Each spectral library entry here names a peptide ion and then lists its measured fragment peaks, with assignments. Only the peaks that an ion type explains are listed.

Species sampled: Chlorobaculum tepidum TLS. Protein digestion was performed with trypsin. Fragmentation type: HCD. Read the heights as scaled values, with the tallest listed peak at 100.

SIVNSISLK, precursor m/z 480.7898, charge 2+
185.165 ... 9 = int(IV-CO);
186.124 ... 2 = int(VN-CO);
201.123 ... 52 = b2;
202.082 ... 5 = int(NS);
213.160 ... 3 = int(IV);
214.119 ... 8 = int(VN);
260.197 ... 8 = y2;
270.145 ... 4 = int(SIS-H2O);
283.140 ... 8 = int(VNS-H2O);
288.155 ... 4 = int(SIS);
297.156 ... 4 = int(NSI-H2O);
300.192 ... 3 = b3;
301.151 ... 10 = int(VNS);
315.166 ... 5 = int(NSI);
347.229 ... 35 = y3;
396.224 ... 3 = b4-H2O;
402.198 ... 4 = int(NSIS);
414.235 ... 2 = b4;
460.313 ... 7 = y4;
483.256 ... 5 = b5-H2O;
501.266 ... 3 = b5;
547.345 ... 19 = y5;
643.376 ... 3 = y6-H2O;
644.362 ... 7 = y6-NH3;
661.387 ... 45 = y6;
742.444 ... 4 = y7-H2O;
743.431 ... 6 = y7-NH3;
760.455 ... 100 = y7
Reliability: 0.99

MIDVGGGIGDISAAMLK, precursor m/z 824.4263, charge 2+
187.108 ... 21 = int(DV-CO);
201.124 ... 13 = int(IS);
215.102 ... 7 = int(DV);
217.137 ... 100 = a2;
229.118 ... 10 = int(ID);
245.131 ... 32 = b2;
260.197 ... 15 = y2;
272.123 ... 6 = int(DVG);
360.159 ... 74 = b3;
391.237 ... 9 = y3;
462.274 ... 10 = y4;
533.310 ... 11 = y5;
620.344 ... 27 = y6;
733.431 ... 18 = y7;
905.477 ... 41 = y9;
1018.558 ... 8 = y10;
1075.583 ... 12 = y11;
1132.603 ... 15 = y12;
1189.624 ... 59 = y13;
1288.689 ... 9 = y14;
1403.716 ... 20 = y15
Reliability: 0.99

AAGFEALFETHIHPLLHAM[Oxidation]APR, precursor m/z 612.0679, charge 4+
200.103 ... 56 = b3;
201.087 ... 41 = int(EA);
205.097 ... 65 = int(GF);
249.124 ... 25 = int(FE-CO);
251.151 ... 24 = int(HI);
277.119 ... 41 = int(FE);
334.141 ... 43 = int(GFE);
405.178 ... 33 = int(AGFE);
497.286 ... 32 = y5-CH4SO;
511.287 ... 68 = y9++;
561.284 ... 33 = y5;
579.817 ... 21 = y10++;
580.319 ... 25 = y10++ isotope;
595.982 ... 30 = y15+++;
596.317 ... 39 = y15+++ isotope;
633.677 ... 35 = y16+++;
634.345 ... 43 = y6-CH4SO;
698.344 ... 48 = y6;
747.430 ... 22 = y7-CH4SO;
755.413 ... 49 = y13++;
811.427 ... 33 = y7;
819.935 ... 49 = y14++;
861.468 ... 40 = y15-CH4SO++;
893.470 ... 80 = y15++;
950.013 ... 27 = y16++;
950.512 ... 44 = y16++ isotope;
957.569 ... 66 = y9-CH4SO;
985.534 ... 22 = y17++;
1021.568 ... 100 = y9;
1094.625 ... 37 = y10-CH4SO;
1158.629 ... 49 = y10
Reliability: 0.99

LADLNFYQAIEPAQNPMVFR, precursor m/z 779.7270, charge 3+
185.128 ... 9 = b2;
283.144 ... 18 = int(FY-CO);
297.155 ... 14 = int(PAQ);
300.156 ... 13 = b3;
311.139 ... 7 = int(FY);
322.187 ... 8 = y2;
411.201 ... 6 = int(PAQN);
414.197 ... 5 = int(ADLN);
421.252 ... 7 = y3;
552.292 ... 6 = y4;
649.350 ... 39 = y5;
657.325 ... 7 = b6-NH3;
674.352 ... 7 = b6;
763.390 ... 25 = y6;
837.409 ... 5 = b7;
874.424 ... 6 = y7-NH3;
891.450 ... 18 = y7;
962.484 ... 13 = y8;
965.467 ... 5 = b8;
1036.507 ... 13 = b9;
1059.539 ... 100 = y9;
1170.575 ... 6 = y10-H2O;
1188.581 ... 18 = y10;
1301.665 ... 5 = y11
Reliability: 0.99